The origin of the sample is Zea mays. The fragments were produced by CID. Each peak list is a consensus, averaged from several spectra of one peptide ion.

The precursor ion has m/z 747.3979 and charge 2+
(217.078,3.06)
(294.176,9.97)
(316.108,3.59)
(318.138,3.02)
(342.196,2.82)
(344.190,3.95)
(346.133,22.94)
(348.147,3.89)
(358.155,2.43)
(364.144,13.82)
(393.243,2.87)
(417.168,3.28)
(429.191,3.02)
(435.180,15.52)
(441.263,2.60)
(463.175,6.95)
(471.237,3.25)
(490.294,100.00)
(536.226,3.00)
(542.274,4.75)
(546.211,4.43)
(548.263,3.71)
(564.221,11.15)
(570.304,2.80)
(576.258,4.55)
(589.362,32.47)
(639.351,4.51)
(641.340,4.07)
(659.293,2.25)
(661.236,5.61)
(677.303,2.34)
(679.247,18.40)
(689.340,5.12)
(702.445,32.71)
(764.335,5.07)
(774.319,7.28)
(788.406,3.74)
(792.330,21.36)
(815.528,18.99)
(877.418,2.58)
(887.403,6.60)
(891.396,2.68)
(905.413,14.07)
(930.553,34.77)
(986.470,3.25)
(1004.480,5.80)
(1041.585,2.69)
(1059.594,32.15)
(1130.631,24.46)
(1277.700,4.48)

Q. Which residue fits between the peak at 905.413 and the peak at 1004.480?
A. A gap of 99.067 fits valine (V), residue mass 99.068.

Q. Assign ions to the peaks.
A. 294.176 -> y2 +FK, 393.243 -> y3 +V, 490.294 -> y4 +P, 589.362 -> y5 +V, 702.445 -> y6 +L, 815.528 -> y7 +L, 930.553 -> y8 +D, 1059.594 -> y9 +E, 1130.631 -> y10 +A, 1277.700 -> y11 +F, 639.351 -> y11 2+, 217.078 -> b2 +DT, 364.144 -> b3 +F, 435.180 -> b4 +A, 564.221 -> b5 +E, 679.247 -> b6 +D, 792.330 -> b7 +L, 905.413 -> b8 +L, 1004.480 -> b9 +V, 1041.585 -> y9-H2O, 346.133 -> b3-H2O, 417.168 -> b4-H2O, 546.211 -> b5-H2O, 661.236 -> b6-H2O, 774.319 -> b7-H2O, 887.403 -> b8-H2O, 986.470 -> b9-H2O, 536.226 -> a5, 764.335 -> a7, 877.418 -> a8, 316.108 -> internal-AED, 342.196 -> internal-DLL, 344.190 -> internal-PVF, 348.147 -> internal-FAE, 358.155 -> internal-EDL, 429.191 -> internal-AEDL, 441.263 -> internal-DLLV, 463.175 -> internal-FAED, 471.237 -> internal-EDLL

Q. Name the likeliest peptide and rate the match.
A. DTFAEDLLVPVFK
Posterior probability: 0.99
Alternatives: none close

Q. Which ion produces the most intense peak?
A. For m/z 490.294, the assignment is y4: the last 4 residues (PVFK), charge 1+.

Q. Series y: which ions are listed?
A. y2, y3, y4, y5, y6, y7, y8, y9, y10 and y11.

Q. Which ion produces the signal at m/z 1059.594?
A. m/z 1059.594 is assigned as y9, that is, the last 9 residues (EDLLVPVFK), charge 1+.